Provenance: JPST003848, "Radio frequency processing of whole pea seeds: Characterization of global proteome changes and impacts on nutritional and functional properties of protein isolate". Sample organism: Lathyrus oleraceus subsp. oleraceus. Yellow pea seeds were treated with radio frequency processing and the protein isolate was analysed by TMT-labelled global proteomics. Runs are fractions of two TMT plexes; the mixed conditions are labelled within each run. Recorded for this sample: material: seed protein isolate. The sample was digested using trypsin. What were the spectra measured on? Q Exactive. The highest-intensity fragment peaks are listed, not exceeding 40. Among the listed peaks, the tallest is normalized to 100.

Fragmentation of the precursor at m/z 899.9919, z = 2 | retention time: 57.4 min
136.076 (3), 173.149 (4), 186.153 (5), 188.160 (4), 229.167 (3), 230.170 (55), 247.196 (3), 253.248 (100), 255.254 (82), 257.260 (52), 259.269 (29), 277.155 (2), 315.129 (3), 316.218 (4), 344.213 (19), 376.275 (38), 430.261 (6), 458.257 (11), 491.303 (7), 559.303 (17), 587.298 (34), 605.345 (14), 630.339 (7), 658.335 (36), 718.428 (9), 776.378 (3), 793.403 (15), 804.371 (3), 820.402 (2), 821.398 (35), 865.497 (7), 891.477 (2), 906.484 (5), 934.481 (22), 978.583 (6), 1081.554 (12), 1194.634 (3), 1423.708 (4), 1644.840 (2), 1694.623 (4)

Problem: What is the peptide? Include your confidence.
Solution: [+229.1629]-NNEAYLFINDK[+229.1629] (0.99)

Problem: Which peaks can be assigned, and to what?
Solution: {"136.076": "Imm-Y", "230.170": "tag ion", "277.155": "int(YL)", "315.129": "int(NEA)", "316.218": "a1", "344.213": "b1", "376.275": "y1", "430.261": "a2", "458.257": "b2", "491.303": "y2", "559.303": "a3", "587.298": "b3", "605.345": "y3", "630.339": "a4", "658.335": "b4", "718.428": "y4", "793.403": "a5", "804.371": "b5-NH3", "821.398": "b5", "865.497": "y5", "891.477": "precursor-NH3++", "906.484": "a6", "934.481": "b6", "978.583": "y6", "1081.554": "b7", "1194.634": "b8", "1423.708": "b10"}

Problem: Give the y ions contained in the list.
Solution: y1, y2, y3, y4, y5 and y6.

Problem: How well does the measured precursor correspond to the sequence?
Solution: The mass error is +1.4 ppm, as the calculated m/z is 899.9906.